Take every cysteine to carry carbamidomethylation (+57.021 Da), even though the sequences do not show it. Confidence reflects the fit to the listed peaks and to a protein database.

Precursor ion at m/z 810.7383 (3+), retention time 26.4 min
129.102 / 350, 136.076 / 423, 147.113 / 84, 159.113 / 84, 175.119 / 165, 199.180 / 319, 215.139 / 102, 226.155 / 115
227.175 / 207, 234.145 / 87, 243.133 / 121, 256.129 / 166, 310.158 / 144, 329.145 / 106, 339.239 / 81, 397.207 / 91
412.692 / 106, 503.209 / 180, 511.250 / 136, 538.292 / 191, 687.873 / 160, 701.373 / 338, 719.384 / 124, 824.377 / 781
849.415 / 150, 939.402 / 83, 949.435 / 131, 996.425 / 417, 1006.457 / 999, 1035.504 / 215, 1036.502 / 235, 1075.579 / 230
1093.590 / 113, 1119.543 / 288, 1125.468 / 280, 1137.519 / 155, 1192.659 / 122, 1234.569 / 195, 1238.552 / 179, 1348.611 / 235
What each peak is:
824.377,y7
136.076,imm(Y)
996.425,y9
129.102,y1-H2O
199.180,a2
1125.468,y10
1075.579,b10-H2O
227.175,b2
538.292,b10-H2O 2+
1238.552,y11
256.129,y4 2+
511.250,y4
1192.659,b11
243.133,internal LE
1093.590,b10
412.692,y7 2+
215.139,internal IT
397.207,y3
234.145,y2
147.113,y1
939.402,y8
Best candidate: IITKGTQTYSVLEGDPSENYSK
ID confidence: near certain, 99%
Modified residues: none
Elemental formula: C106H168N26O39
Matched intensity: 53%
Bond coverage: 11 of 21
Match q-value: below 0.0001
Protein match: DNA mismatch repair protein Msh6 (MSH6, P52701)
Residues: 516-537
Order not shown by the fragments: T3-S10, P16-E18

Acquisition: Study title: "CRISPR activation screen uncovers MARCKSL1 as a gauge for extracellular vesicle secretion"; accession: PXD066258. Derived from Homo sapiens. Protease: trypsin. Ion dissociation was performed by HCD.